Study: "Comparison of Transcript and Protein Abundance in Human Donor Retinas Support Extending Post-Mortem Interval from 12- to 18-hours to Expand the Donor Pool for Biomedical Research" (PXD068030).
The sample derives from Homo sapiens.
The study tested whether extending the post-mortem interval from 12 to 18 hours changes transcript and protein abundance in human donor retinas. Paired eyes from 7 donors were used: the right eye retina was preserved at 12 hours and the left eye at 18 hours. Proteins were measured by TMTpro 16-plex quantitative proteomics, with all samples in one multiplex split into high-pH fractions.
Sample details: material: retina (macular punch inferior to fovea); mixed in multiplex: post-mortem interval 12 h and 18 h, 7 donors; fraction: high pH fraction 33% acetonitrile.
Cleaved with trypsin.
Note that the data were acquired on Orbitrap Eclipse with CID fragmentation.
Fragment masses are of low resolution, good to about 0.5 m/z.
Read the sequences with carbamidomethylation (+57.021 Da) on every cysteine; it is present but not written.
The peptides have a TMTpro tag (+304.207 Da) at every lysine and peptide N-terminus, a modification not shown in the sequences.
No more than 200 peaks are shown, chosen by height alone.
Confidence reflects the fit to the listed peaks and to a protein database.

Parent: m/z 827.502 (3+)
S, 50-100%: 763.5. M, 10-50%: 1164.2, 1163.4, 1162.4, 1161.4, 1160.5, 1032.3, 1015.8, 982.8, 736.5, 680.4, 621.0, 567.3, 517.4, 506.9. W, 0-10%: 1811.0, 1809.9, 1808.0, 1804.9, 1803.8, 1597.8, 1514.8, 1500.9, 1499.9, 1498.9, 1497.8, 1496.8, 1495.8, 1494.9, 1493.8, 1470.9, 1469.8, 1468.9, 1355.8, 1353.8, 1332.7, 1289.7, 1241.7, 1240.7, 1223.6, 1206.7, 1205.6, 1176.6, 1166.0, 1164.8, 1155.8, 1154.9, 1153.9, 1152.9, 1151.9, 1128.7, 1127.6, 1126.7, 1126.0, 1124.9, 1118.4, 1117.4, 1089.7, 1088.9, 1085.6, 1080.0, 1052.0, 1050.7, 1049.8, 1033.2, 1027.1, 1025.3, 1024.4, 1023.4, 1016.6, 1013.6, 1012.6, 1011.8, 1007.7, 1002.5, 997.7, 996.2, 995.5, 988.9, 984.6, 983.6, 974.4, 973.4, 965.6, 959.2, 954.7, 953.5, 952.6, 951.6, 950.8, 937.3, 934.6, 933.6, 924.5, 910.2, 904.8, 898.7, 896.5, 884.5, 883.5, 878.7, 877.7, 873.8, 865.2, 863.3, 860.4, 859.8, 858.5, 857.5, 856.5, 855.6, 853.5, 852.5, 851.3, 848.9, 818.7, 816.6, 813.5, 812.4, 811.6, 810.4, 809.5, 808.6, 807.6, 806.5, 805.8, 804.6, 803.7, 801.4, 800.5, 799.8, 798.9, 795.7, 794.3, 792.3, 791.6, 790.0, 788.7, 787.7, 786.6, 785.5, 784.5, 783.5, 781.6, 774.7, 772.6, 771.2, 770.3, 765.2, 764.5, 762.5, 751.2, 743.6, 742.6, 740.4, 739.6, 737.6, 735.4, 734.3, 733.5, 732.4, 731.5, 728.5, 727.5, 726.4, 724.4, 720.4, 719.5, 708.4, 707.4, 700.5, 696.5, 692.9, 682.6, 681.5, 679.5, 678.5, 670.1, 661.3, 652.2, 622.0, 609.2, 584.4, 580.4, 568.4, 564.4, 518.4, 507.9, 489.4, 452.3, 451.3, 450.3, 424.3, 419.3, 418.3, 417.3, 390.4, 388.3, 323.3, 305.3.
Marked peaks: 451.3: y1 +K | 580.4: y2 +E | 1012.6: y3 +K | 506.9: y3++ | 564.4: y4++ +D | 678.5: y6++ +DL | 742.6: y7++ +Q | 877.7: y10++ +GVN | 982.8: y12++ +PL | 1032.3: y13++ +V | 418.3: b1 +L | 517.4: b2 +V | 727.5: b4 +PL | 784.5: b5 +G | 883.5: b6 +V | 1468.9: b11 | 1015.8: b13++ +KE | 390.4: a1 | 621.0: b9++ or y5++ | 1240.7: b9 or y5 | 419.3: b1 M+1 | 518.4: b2 M+1 | 728.5: b4 M+1 | 785.5: b5 M+1 | 884.5: b6 M+1 | 1013.6: y3 M+1 | 1469.8: b11 M+1
Shortlist:
- LVPLGVNQDLDKEK	secure
Mods: only the fixed ones
Molecular formula: C93[13C]21H193N21[15N]6O32
Calculated mass: 2479.4832 Da
Organism: Homo sapiens
Neutral mass: 2479.484 Da
Stretches of unproven order: P3-L4, D9-L10